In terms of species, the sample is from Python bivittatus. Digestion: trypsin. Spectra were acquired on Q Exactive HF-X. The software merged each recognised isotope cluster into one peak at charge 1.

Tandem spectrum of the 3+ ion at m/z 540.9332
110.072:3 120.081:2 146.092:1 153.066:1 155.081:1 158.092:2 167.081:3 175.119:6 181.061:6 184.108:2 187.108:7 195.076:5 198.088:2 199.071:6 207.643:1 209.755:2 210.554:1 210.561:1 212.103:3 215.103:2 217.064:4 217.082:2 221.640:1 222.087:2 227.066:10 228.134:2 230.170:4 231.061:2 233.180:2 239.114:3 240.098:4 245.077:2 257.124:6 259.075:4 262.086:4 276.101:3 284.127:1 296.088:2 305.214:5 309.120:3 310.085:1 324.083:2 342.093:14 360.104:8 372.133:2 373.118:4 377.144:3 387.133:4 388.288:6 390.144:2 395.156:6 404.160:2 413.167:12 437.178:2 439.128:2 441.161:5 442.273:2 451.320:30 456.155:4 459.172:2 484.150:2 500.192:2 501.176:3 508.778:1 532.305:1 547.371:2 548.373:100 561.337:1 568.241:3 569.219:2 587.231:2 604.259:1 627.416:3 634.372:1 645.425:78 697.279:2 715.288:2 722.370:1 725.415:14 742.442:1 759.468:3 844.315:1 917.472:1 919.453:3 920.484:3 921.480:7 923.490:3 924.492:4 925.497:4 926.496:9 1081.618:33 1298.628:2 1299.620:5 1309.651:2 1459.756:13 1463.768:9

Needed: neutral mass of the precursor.
A neutral mass of 1619.778 Da follows from (m/z − 1.00728) × 3.

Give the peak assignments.
m/z 184.108: int(NP-28)
m/z 187.108: int(DV-28)
m/z 212.103: int(NP)
m/z 215.103: int(DV)
m/z 217.082: a2
m/z 227.066: b2-18
m/z 228.134: int(VQ)
m/z 231.061: int(DD)
m/z 245.077: b2
m/z 257.124: int(QQ)
m/z 262.086: int(M(ox)N)
m/z 276.101: int(QM(ox))
m/z 305.214: tag ion
m/z 342.093: b3-18
m/z 360.104: b3
m/z 390.144: int(QM(ox)N)
m/z 404.160: int(QQM(ox))
m/z 441.161: b4-18
m/z 451.320: y1
m/z 459.172: b4
m/z 548.373: y2
m/z 569.219: b5-18
m/z 587.231: b5
m/z 627.416: y3-18
m/z 645.425: y3
m/z 697.279: b6-18
m/z 715.288: b6
m/z 742.442: y4-17
m/z 759.468: y4
m/z 844.315: b7-18

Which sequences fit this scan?
EDDVQQM(ox)NPPK(tmtpro) - confident, 99%